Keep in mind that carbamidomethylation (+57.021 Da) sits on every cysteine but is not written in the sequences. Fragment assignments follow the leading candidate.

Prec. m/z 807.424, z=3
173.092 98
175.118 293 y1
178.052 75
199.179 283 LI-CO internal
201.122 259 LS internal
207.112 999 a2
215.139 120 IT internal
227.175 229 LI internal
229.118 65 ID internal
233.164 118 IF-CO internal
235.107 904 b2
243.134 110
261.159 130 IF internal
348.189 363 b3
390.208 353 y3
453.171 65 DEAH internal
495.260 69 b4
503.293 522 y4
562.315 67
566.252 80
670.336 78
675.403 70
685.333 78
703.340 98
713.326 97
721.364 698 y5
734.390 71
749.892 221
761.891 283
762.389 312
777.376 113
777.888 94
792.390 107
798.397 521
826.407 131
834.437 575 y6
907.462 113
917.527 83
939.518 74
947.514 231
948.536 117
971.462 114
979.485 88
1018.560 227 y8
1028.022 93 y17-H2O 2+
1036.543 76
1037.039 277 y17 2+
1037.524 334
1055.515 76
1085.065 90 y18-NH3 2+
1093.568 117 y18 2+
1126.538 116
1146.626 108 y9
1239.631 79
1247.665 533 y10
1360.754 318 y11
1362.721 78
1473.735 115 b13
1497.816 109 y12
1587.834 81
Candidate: AYIFIDEAHITQALIW[+31.9898]LSQR
Assignment confidence: 0.90
Modified residues: dioxidation on W16
Elemental formula: C112H170N28O32
Calculated monoisotopic mass: 2419.2536 Da
Backbone bonds with an ion: 14 of 19
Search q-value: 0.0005
Precursor neutral mass: 2419.250 Da

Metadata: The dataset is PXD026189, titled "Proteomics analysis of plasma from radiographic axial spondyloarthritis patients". Source organism: Homo sapiens. Plasma proteomics of biologic-naive axial spondyloarthritis patients before and during treatment with the TNF inhibitor adalimumab, sampled at baseline, day 3-5, week 2 and week 14. Patients were classified as responders or non-responders by ASAS20 at week 14 to find markers of treatment effect and response. Experimental condition: material: depleted plasma; treatment: adalimumab; clinical group: axial spondyloarthritis, responder. Digestion enzyme: trypsin. Tandem mass spectra were obtained on Q Exactive HF.